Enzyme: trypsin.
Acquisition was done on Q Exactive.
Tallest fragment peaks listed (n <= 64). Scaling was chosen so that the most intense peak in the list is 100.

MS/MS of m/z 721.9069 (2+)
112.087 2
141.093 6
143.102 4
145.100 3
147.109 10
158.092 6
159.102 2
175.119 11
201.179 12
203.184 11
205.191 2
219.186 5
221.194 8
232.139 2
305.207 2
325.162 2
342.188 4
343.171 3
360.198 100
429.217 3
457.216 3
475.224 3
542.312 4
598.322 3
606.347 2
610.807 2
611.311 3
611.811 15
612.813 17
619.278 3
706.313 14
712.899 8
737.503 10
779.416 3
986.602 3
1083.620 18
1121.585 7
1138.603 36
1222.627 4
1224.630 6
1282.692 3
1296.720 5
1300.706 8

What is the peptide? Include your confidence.
[iTRAQ8plex]-K[iTRAQ8plex]SGSN[Deamidated]QGR
How sure: high, 99%
Runners-up: none in contention

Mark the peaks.
112.087 imm. R-NH3, 158.092 y1-NH3, 175.119 y1, 232.139 y2, 342.188 y3-H2O, 343.171 y3-NH3, 360.198 y3, 457.216 y4-H2O, 475.224 y4, 542.312 b5++, 606.347 b6++, 619.278 y6, 706.313 y7, 712.899 precursor-H2O++, 737.503 b1, 1083.620 b5